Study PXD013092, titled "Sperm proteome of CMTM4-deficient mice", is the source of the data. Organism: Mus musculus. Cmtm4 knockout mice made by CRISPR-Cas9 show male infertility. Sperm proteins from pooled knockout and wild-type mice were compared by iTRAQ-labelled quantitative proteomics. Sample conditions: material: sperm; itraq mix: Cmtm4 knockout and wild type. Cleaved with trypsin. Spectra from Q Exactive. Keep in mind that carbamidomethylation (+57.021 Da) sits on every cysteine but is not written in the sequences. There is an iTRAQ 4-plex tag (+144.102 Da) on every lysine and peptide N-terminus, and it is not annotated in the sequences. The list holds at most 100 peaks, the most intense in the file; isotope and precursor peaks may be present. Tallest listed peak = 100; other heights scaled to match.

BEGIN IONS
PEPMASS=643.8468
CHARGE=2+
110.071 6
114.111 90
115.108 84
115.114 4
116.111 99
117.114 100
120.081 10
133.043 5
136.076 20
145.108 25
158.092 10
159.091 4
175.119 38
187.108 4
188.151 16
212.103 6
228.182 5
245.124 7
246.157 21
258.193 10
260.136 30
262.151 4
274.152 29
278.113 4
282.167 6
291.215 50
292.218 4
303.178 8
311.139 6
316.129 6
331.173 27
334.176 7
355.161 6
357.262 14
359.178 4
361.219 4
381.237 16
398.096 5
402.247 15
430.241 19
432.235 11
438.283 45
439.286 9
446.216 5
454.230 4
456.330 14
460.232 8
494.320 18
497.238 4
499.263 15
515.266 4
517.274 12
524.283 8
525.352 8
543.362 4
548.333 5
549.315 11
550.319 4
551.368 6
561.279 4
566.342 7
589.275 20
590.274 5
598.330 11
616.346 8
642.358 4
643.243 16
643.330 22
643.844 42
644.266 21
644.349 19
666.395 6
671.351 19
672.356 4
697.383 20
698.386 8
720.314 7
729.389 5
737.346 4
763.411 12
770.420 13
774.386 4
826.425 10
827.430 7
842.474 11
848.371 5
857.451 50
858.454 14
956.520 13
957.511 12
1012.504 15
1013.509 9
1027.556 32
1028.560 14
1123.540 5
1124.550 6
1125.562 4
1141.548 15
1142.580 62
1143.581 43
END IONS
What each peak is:
- 114.111: reporter ion
- 115.108: reporter ion
- 115.114: reporter ion
- 116.111: reporter ion
- 117.114: reporter ion
- 120.081: imm F
- 136.076: imm Y
- 145.108: tag ion
- 158.092: y1-NH3
- 175.119: y1
- 245.124: y2-NH3
- 260.136: b1
- 262.151: y2
- 303.178: a2
- 331.173: b2
- 334.176: int SVF
- 361.219: y3
- 402.247: a3
- 430.241: b3
- 497.238: int SVFY
- 499.263: b4-H2O
- 517.274: b4
- 524.283: y4
- 598.330: b5-H2O
- 616.346: b5
- 643.844: p²⁺
- 644.349: p²⁺ M+1
- 671.351: y5
- 672.356: y5 M+1
- 763.411: b6
- 770.420: y6
- 857.451: y7
- 858.454: y7 M+1
- 956.520: y8
- 1027.556: y9
- 1028.560: y9 M+1
Likeliest peptide: DAVSVFYVSR [very strong, 99%]
Modified residues: only the fixed ones; Chemical formula: C56[13C]3H91N14[15N]O17; Precursor error: +0.2 ppm; Matched intensity: 55%; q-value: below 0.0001; Neutral mass: 1285.679 Da; Residues whose order the peaks leave open: none